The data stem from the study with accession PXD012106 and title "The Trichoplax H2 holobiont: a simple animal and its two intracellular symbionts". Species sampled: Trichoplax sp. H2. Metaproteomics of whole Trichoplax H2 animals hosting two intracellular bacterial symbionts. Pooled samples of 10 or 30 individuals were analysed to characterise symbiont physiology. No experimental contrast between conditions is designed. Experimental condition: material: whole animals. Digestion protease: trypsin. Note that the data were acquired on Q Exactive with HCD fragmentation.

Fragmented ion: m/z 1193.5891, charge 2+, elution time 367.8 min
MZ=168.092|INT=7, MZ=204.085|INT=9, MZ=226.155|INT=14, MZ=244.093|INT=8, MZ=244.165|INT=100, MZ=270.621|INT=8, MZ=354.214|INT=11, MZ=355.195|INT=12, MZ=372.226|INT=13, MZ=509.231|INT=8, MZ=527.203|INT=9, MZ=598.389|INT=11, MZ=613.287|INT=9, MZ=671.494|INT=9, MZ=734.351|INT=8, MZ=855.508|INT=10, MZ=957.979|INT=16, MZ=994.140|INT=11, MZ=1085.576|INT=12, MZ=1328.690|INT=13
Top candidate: IDNESVESGKLEDDWALLQPK (confidence 90%)
Mods: none
Theoretical neutral mass: 2385.1700 Da
Intensity explained: 69%
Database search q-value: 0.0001
Order taken from the database: I1-E4, S5-E12, W15-A16, P20-K21
Identified fragments: 244.17 [y2], 957.98 [y17²⁺], 226.16 [y2-H2O], 372.23 [y3], 355.20 [y3-NH3], 1085.58 [y9], 354.21 [y3-H2O], 598.39 [y5], 855.51 [y7], 244.09 [int. NE]